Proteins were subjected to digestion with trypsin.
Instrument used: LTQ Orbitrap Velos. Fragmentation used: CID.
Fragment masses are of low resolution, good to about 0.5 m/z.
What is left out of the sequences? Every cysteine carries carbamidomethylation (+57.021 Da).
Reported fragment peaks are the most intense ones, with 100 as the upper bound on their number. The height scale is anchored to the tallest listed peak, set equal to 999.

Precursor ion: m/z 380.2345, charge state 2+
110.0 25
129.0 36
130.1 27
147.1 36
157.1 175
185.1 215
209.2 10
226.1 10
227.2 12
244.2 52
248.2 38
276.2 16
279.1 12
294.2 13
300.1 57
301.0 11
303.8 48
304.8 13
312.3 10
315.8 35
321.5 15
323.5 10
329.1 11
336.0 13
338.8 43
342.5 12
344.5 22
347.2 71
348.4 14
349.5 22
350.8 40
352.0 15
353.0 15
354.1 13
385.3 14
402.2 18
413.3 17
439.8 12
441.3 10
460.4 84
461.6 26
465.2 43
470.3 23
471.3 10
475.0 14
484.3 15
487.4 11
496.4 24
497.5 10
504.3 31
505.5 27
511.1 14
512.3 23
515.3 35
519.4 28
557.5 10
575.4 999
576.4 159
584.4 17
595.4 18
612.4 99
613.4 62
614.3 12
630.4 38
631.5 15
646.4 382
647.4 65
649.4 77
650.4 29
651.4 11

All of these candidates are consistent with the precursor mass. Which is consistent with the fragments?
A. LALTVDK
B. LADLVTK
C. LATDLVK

Answer: B

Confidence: 0.99
What each peak is:
mz,ion
147.1,y1
248.2,y2
347.2,y3
460.4,y4
575.4,y5
646.4,y6
185.1,b2
300.1,b3
512.3,b5
613.4,b6
129.0,y1-H2O
157.1,a2
576.4,y5 isotope
614.3,b6 isotope
647.4,y6 isotope